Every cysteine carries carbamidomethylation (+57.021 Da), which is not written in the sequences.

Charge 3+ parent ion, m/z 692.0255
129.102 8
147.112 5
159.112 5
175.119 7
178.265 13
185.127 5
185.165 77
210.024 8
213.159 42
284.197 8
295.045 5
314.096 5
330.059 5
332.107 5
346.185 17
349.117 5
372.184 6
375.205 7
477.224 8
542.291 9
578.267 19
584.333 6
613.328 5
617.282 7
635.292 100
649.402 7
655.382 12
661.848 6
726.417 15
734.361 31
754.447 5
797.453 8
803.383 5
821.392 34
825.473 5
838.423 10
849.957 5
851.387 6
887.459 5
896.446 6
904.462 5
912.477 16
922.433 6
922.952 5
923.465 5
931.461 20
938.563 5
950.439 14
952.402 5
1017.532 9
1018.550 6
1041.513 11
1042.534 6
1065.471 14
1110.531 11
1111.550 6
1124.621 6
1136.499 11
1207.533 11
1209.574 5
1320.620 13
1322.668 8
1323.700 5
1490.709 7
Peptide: IVAN(deam)GKGILAADESVGTMGNR - 0.98
Modifications: deamidation on N4; Chemical formula: C86H148N26O31S; Calculated monoisotopic mass: 2073.0525 Da; Precursor error: +1.1 ppm; Intensity explained: 67%; Protein: Fructose-bisphosphate aldolase B (Aldob, Q91Y97); Protein positions: 23-43; Species: Mus musculus; Residues whose order the peaks leave open: I1-V2, G5-K6, G7-I8, G19-N20
Matched peaks:
129.102 8 ?
147.112 5 ?
159.112 5 ?
175.119 7 y1
178.265 13 ?
185.127 5 int(LA)
185.165 77 a2
210.024 8 ?
213.159 42 b2
284.197 8 b3
295.045 5 ?
314.096 5 int(DES-H2O)
330.059 5 ?
332.107 5 int(DES)
346.185 17 y3
349.117 5 ?
372.184 6 ?
375.205 7 ?
477.224 8 y4
542.291 9 ?
578.267 19 y5
584.333 6 b6
613.328 5 ?
617.282 7 y6-H2O
635.292 100 y6
649.402 7 ?
655.382 12 ?
661.848 6 b14-H2O^2
726.417 15 ?
734.361 31 y7
754.447 5 b8
797.453 8 ?
803.383 5 y8-H2O
821.392 34 y8
825.473 5 ?
838.423 10 y17^2
849.957 5 ?
851.387 6 ?
887.459 5 ?
896.446 6 ?
904.462 5 ?
912.477 16 ?
922.433 6 ?
922.952 5 y19-NH3^2
923.465 5 ?
931.461 20 y19^2
938.563 5 b10
950.439 14 y9
952.402 5 ?
1017.532 9 ?
1018.550 6 ?
1041.513 11 ?
1042.534 6 ?
1065.471 14 y10
1110.531 11 ?
1111.550 6 ?
1124.621 6 b12
1136.499 11 y11
1207.533 11 y12
1209.574 5 ?
1320.620 13 y13
1322.668 8 ?
1323.700 5 ?
1490.709 7 y15

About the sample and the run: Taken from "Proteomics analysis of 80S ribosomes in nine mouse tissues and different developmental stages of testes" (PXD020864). Sample from Mus musculus. Conditions of this sample: material: liver; time: adult; extract: 80S ribosome (monosome) proteins. Proteins were cut into peptides with trypsin. The measurements used Orbitrap Fusion Lumos as the mass spectrometer and HCD for fragmentation.